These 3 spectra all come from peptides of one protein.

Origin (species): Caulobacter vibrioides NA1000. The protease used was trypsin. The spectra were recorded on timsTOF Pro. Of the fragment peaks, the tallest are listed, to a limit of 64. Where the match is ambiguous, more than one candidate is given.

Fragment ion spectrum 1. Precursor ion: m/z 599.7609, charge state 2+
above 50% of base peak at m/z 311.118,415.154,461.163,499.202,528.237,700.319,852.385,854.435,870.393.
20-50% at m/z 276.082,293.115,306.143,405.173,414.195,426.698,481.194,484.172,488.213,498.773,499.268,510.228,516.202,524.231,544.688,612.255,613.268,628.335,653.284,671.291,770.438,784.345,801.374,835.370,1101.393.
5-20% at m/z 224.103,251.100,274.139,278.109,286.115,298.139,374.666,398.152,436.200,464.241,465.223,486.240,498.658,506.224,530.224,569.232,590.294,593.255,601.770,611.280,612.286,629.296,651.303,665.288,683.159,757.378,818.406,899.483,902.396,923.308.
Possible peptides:
- NDGQITATSYE (secure, 99%)
Peaks accounted for:
311.118 y2
398.152 y3
499.202 y4
671.291 y6
415.154 b4
528.237 b5
629.296 b6
700.319 b7
801.374 b8
293.115 y2-H2O
481.194 y4-H2O
653.284 y6-H2O
510.228 b5-H2O
611.280 b6-H2O
612.255 b6-NH3
784.345 b8-NH3
870.393 b9-H2O
274.139 internal TAT
414.195 internal DGQI

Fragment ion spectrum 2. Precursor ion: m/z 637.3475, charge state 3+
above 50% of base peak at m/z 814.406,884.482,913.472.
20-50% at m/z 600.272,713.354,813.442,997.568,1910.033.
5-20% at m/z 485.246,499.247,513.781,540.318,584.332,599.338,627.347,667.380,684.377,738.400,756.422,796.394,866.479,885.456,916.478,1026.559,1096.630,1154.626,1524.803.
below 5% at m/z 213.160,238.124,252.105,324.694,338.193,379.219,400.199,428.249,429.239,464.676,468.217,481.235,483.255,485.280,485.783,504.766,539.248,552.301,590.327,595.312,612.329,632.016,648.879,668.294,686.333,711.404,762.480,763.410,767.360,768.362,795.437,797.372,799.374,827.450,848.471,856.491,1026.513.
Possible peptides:
- GSIKPTTAGAIVTIDSNHK (secure, 99%)
Peaks accounted for:
485.246 y4
600.272 y5
713.354 y6
814.406 y7
913.472 y8
1026.559 y9
513.781 y9^2+
1154.626 y11
1524.803 y15
584.332 b6
756.422 b8
813.442 b9
884.482 b10
997.568 b11
1096.630 b12
599.338 b13^2+
468.217 y4-NH3
796.394 y7-H2O
797.372 y7-NH3
667.380 b7-H2O
738.400 b8-H2O
795.437 b9-H2O
866.479 b10-H2O
856.491 a10
1910.033 parent
213.160 internal IV
428.249 internal KPTT
499.247 internal PTTAGA

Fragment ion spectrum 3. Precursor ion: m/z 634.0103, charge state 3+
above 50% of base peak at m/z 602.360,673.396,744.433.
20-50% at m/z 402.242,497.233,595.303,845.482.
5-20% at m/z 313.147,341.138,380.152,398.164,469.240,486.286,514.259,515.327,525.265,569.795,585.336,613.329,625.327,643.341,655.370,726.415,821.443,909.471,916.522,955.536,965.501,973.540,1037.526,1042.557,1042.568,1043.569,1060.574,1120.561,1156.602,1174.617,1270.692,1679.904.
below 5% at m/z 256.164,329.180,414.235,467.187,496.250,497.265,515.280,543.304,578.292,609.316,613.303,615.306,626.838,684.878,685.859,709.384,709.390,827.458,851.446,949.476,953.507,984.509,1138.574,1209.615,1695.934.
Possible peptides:
- ANATGVVLNSGATAASILNR (secure, 99%)
Peaks accounted for:
402.242 y3
515.327 y4
602.360 y5
673.396 y6
744.433 y7
845.482 y8
916.522 y9
973.540 y10
1060.574 y11
1174.617 y12
514.259 b6
613.329 b7
726.415 b8
984.509 b11
1156.602 b13
585.336 y5-NH3
827.458 y8-H2O
414.235 y8-H2O^2+
955.536 y10-H2O
1042.568 y11-H2O
684.878 y14-H2O^2+
398.164 b5-NH3
496.250 b6-H2O
497.233 b6-NH3
709.390 b8-NH3
909.471 b10-H2O
1037.526 b12-H2O
1138.574 b13-H2O
1209.615 b14-H2O
256.164 internal GVV
329.180 internal ATGV
1043.569 y11-H2O isotope

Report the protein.
Autotransporter protein (CCNA_00290, A0A0H3C5K7).

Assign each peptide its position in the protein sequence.
GSIKPTTAGAIVTIDSNHK (59-77), NDGQITATSYE (383-393), ANATGVVLNSGATAASILNR (394-413).

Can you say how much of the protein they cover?
A total of 50 of 1085 residues (5%).